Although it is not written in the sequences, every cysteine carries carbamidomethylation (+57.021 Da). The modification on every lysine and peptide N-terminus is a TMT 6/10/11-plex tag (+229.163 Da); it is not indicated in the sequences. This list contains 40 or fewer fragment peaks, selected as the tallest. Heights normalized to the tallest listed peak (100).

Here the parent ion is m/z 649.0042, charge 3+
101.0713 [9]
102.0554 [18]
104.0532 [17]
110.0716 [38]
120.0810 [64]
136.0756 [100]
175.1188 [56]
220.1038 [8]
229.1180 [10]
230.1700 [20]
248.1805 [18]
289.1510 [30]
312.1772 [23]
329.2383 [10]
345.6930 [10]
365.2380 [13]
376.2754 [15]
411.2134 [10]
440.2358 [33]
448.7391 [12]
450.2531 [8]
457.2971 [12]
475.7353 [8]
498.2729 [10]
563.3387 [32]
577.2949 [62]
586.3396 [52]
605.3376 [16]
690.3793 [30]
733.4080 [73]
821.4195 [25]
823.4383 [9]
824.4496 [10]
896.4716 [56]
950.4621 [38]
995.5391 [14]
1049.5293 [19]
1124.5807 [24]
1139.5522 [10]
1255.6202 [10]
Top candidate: VQEFYVEMLHQHR
Est. probability: 0.99
Mods: only the fixed ones | Molecular formula: C85[13C]4H134N23[15N]O23S | Monoisotopic mass: 1943.9879 Da | Error: +1.5 ppm | Share of listed intensity explained: 84% | Measured neutral mass: 1943.991 Da
Fragment annotation: 101.07 (imm. Q) | 102.06 (imm. E) | 104.05 (imm. M) | 110.07 (imm. H) | 120.08 (imm. F) | 136.08 (imm. Y) | 175.12 (y1+) | 229.12 (int VE) | 230.17 (cleaved tag) | 289.15 (y4++) | 312.18 (y2+) | 329.24 (b1+) | 345.69 (y5++) | 411.21 (y6++) | 440.24 (y3+) | 457.30 (b2+) | 475.74 (y7++) | 577.29 (y4+) | 586.34 (b3+) | 690.38 (y5+) | 733.41 (b4+) | 821.42 (y6+) | 896.47 (b5+) | 950.46 (y7+) | 995.54 (b6+) | 1049.53 (y8+) | 1124.58 (b7+) | 1255.62 (b8+)

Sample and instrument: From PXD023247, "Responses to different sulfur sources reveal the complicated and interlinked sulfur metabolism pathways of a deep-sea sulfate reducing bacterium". The sample was prepared from Oceanidesulfovibrio marinus. Experimental condition: run type: fraction series; strain: CS1; material: cells. The peptides come from proteins digested with trypsin. Fragmentation: HCD; instrument: Q Exactive Plus.